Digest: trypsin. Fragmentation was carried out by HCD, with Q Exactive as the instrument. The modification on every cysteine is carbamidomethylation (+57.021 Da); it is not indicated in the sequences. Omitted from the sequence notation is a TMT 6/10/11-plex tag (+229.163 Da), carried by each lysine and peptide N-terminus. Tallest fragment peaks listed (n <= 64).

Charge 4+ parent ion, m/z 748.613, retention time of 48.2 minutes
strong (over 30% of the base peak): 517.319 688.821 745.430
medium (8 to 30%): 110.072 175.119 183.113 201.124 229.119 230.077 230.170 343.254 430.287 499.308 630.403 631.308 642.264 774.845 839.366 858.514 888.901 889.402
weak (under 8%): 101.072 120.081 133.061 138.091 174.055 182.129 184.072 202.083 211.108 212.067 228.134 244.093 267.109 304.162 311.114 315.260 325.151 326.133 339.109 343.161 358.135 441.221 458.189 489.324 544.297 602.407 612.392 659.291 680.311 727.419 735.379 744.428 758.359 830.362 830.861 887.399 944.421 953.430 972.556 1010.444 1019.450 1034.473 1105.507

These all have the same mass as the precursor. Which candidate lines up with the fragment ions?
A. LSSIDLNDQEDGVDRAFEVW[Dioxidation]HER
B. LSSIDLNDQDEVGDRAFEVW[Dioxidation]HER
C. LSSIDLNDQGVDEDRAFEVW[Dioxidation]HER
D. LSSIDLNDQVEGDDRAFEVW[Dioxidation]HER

It is D, LSSIDLNDQVEGDDRAFEVW[Dioxidation]HER. Matched b and y ions: 19 for A, 19 for B, 19 for C and 21 for D.

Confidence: 90%
Identified fragments: 101.072 imm. Q | 110.072 imm. H | 120.081 imm. F | 175.119 y1 | 183.113 SI-H2O internal | 201.124 SI internal | 202.083 ND-CO internal | 228.134 LN internal | 229.119 ID internal | 230.077 ND internal | 230.170 tag ion | 244.093 DQ internal | 267.109 HE internal | 304.162 y2 | 315.260 a1 | 343.161 DLN internal | 343.254 b1 | 358.135 NDQ internal | 430.287 b2 | 441.221 y3 | 458.189 DLND internal | 489.324 a3 | 499.308 b3-H2O | 517.319 b3 | 602.407 a4 | 612.392 b4-H2O | 630.403 b4 | 631.308 y9++ | 642.264 y4-NH3 | 659.291 y4 | 680.311 y10-NH3++ | 688.821 y10++ | 727.419 b5-H2O | 745.430 b5 | 758.359 y5 | 774.845 y12++ | 830.362 y13-H2O++ | 830.861 y13-NH3++ | 839.366 y13++ | 858.514 b6 | 887.399 y6 | 888.901 y14++ | 889.402 y14++ isotope | 944.421 y15-NH3++ | 972.556 b7 | 1010.444 y16++ | 1034.473 y7 | 1105.507 y8